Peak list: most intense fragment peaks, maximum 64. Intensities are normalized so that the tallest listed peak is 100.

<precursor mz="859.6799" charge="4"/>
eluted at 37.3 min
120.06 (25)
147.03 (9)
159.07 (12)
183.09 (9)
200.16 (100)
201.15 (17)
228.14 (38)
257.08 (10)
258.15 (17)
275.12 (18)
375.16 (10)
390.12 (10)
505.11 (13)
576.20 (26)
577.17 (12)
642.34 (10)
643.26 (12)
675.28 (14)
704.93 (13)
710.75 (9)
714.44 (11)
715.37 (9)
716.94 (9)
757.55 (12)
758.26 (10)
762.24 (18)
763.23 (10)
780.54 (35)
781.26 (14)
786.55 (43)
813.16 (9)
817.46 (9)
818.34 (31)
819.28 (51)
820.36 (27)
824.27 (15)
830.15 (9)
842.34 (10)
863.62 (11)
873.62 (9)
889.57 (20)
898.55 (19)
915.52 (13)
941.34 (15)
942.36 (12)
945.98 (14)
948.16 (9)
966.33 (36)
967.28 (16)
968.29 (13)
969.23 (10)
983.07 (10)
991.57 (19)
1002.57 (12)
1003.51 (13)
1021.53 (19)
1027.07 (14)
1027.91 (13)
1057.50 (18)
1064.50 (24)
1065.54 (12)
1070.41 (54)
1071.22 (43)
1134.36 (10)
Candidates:
- NIFTGHTAVVEDVAWHLLHESLFGSVADDQK (confidence 0.99)
Modifications: none
Elemental formula: C155H231N41O48
Calculated monoisotopic mass: 3434.6895 Da
Mass error: +0.3 ppm
Matched intensity: 60%
Bond coverage: 20 of 30
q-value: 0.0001
Organism: Drosophila melanogaster
Neutral mass: 3434.690 Da
Ion assignments:
200.16  a2
1070.41  y29³⁺
819.28  y8
786.55  b21³⁺
228.14  b2
966.33  y9
820.36  y8 isotope
576.20  y5
120.06  F immonium
889.57  b16²⁺ or y16-H2O²⁺
991.57  y17²⁺
898.55  y16²⁺
275.12  y2
762.24  y7
967.28  y9 isotope
824.27  b8-H2O or b22³⁺
941.34  b9
675.28  y6
945.98  b17²⁺
1027.07  y18²⁺
505.11  y4
1002.57  b18²⁺
159.07  W immonium
577.17  y5 isotope
257.08  y2-H2O
375.16  b3
390.12  y3
842.34  b8
763.23  y7 isotope
147.03  y1
716.94  y13²⁺
830.15  y15²⁺

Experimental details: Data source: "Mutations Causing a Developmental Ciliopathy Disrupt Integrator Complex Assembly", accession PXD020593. Species in the dataset: Drosophila melanogaster and Homo sapiens. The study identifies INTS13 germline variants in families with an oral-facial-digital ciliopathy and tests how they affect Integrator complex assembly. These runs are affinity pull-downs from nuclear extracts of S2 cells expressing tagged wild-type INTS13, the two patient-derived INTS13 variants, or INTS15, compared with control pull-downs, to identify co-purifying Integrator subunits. The sample: strain: S2. Protease used: trypsin. Instrument used: Orbitrap Fusion. Expect fragment mass errors of up to 0.5 m/z.